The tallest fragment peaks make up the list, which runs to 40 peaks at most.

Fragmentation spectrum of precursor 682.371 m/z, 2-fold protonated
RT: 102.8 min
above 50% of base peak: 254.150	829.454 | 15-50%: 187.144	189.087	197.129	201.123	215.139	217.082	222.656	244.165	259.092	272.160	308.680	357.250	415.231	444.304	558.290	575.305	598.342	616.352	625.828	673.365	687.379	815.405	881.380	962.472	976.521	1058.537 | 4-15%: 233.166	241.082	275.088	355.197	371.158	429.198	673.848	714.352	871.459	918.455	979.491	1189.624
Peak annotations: a(2) 187.144 | int(TD-CO) 189.087 | b(2)-H2O 197.129 | b(2) 215.139 | int(TD) 217.082 | a(3) 244.165 | b(3)-H2O 254.150 | b(3) 272.160 | y(3) 444.304 | y(10)++ 575.305 | y(5)-H2O 598.342 | y(5) 616.352 | y(11)++ 625.828 | precursor-H2O++ 673.365 | y(6)-NH3 714.352 | y(7)-NH3 815.405 | y(8)-NH3 962.472 | y(8) 979.491 | b(11) 1189.624
Assignment: LTGIFTDGDLRR (0.99)
Calculated monoisotopic mass: 1362.7256 Da
Matched intensity: 51%
Cleavages seen: 7 of 11
Source protein: Carbohydrate isomerase, KpsF/GutQ family (CT0270, Q8KFQ2)
Species: Chlorobaculum tepidum
Order taken from the database: F5-D7, G8-D9, L10-R11

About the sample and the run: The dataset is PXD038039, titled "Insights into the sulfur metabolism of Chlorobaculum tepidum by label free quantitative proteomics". The material is from Chlorobaculum tepidum TLS. Protease for the digest: trypsin. The experiment used HCD for fragmentation.